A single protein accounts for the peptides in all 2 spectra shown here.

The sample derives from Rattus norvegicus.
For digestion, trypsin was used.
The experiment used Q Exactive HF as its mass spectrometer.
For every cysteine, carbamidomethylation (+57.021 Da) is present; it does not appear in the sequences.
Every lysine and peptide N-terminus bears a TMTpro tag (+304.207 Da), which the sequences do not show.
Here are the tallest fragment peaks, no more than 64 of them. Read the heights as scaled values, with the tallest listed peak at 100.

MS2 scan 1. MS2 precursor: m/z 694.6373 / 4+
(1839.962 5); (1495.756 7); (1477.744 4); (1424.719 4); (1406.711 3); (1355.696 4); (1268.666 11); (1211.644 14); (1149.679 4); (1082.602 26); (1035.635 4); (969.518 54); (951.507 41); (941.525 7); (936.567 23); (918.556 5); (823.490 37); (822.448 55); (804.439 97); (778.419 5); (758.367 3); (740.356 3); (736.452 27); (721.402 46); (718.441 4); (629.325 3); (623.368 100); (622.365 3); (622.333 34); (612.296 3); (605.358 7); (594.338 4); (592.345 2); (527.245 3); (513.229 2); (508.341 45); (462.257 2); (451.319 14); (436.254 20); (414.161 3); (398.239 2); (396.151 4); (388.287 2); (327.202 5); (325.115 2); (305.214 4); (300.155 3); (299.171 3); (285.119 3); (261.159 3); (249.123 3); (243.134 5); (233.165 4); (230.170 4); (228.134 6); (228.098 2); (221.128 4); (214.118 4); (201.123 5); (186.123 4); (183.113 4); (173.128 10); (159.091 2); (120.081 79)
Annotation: 451.319 [y1] | 508.341 [y2] | 623.368 [y3] | 736.452 [y4] | 823.490 [y5] | 936.567 [y6] | 1035.635 [y7] | 1149.679 [y8] | 436.254 [b1] | 622.333 [b2] | 721.402 [b3] | 822.448 [b4] | 969.518 [b5] | 1082.602 [b6] | 1211.644 [b7] | 1268.666 [b8] | 1355.696 [b9] | 1839.962 [b14] | 605.358 [y3-H2O] | 718.441 [y4-H2O] | 918.556 [y6-H2O] | 804.439 [b4-H2O] | 951.507 [b5-H2O] | 1424.719 [b10-H2O] | 1495.756 [b11-H2O] | 594.338 [a2] | 941.525 [a5] | 173.128 [internal VT-CO] | 183.113 [internal VT-H2O] | 186.123 [internal NV-CO] | 201.123 [internal VT] | 214.118 [internal NV] | 221.128 [internal TF-CO] | 228.134 [internal LN] | 233.165 [internal FL-CO] | 243.134 [internal LE] | 249.123 [internal TF] | 261.159 [internal FL] | 299.171 [internal ALN] | 300.155 [internal LEG] | 327.202 [internal LNV] | 398.239 [internal ALNV] | 120.081 [imm F] | 159.091 [imm W] | 305.214 [whole tag]
Interpretation: MWVTFLEGSSALNVLSLN[+0.9840]GK, 99%

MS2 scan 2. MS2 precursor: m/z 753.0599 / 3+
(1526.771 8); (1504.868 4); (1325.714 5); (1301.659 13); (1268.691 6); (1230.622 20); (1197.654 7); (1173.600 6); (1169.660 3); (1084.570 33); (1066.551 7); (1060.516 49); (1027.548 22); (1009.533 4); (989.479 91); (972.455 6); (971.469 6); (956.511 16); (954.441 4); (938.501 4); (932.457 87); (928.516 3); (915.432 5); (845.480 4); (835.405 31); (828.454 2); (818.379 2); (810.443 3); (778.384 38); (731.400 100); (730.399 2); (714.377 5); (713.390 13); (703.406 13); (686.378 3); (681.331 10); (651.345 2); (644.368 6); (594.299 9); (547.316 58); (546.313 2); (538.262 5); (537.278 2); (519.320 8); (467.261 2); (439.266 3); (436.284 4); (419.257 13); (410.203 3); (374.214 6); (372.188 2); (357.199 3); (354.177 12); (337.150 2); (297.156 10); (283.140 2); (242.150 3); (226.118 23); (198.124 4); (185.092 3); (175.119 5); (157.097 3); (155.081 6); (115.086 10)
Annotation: 175.119 [y1] | 374.214 [y4] | 537.278 [y5] | 594.299 [y6] | 681.331 [y7] | 778.384 [y8] | 835.405 [y9] | 932.457 [y10] | 989.479 [y11] | 1060.516 [y12] | 1173.600 [y13] | 1230.622 [y14] | 1301.659 [y15] | 1526.771 [y17] | 419.257 [b1] | 547.316 [b2] | 644.368 [b3] | 731.400 [b4] | 828.454 [b5] | 956.511 [b6] | 1027.548 [b7] | 1084.570 [b8] | 1197.654 [b9] | 1268.691 [b10] | 1325.714 [b11] | 818.379 [y9-NH3] | 915.432 [y10-NH3] | 971.469 [y11-H2O] | 972.455 [y11-NH3] | 713.390 [b4-H2O] | 714.377 [b4-NH3] | 810.443 [b5-H2O] | 938.501 [b6-H2O] | 1009.533 [b7-H2O] | 1066.551 [b8-H2O] | 519.320 [a2] | 703.406 [a4] | 928.516 [a6] | 1169.660 [a9] | 155.081 [internal GP] | 157.097 [internal PS-CO] | 185.092 [internal PS] | 198.124 [internal QP-CO] | 226.118 [internal QP] | 242.150 [internal AGL] | 283.140 [internal AGPG] | 297.156 [internal PQA] | 354.177 [internal PQAG] | 410.203 [internal QPSP] | 467.261 [internal PQAGL] | 538.262 [internal PSPQAG]
Interpretation: NQPSPQAGLAGPGPSGYGAAR, 99%

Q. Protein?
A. Synaptojanin-1 (Synj1, Q62910).